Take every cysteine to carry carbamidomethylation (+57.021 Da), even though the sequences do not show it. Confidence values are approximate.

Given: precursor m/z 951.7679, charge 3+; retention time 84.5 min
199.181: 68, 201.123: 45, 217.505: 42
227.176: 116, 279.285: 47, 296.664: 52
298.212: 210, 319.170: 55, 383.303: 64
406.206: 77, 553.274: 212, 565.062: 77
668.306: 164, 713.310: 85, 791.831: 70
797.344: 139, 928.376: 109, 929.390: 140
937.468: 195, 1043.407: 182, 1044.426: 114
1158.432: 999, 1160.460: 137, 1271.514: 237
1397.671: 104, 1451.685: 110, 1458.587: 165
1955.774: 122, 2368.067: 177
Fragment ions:
| m/z | ion |
|---|---|
| 199.18 | a2 |
| 201.12 | internal-IS |
| 227.18 | b2 |
| 298.21 | b3 |
| 319.17 | y3 |
| 406.21 | y4 |
| 553.27 | y5 |
| 668.31 | y6 |
| 797.34 | y7 |
| 928.38 | y8 |
| 1043.41 | y9 |
| 1158.43 | y10 |
| 1271.51 | y11 |
| 1955.77 | y17-H2O |
Peptide: LLAISADPVEANSDWIDDMEDFSGSR
P(correct): 90%
Precursor mass error: +0.3 ppm
Intensity explained: 63%
Protein: Thioredoxin peroxidase (PRX1, Q5A5A0)
Species: Candida albicans
Measured neutral mass: 2852.282 Da
Order not fixed by the main ion series: I4-W15, G24-R26

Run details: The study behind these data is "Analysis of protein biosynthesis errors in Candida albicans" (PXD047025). Biological source: Candida albicans. Experimental condition: strain: T0; genotype: wild type; material: cells; medium: YPD; time: exponential phase (OD 1.0-1.5). The peptides come from proteins digested with trypsin. Instrument used: Q Exactive.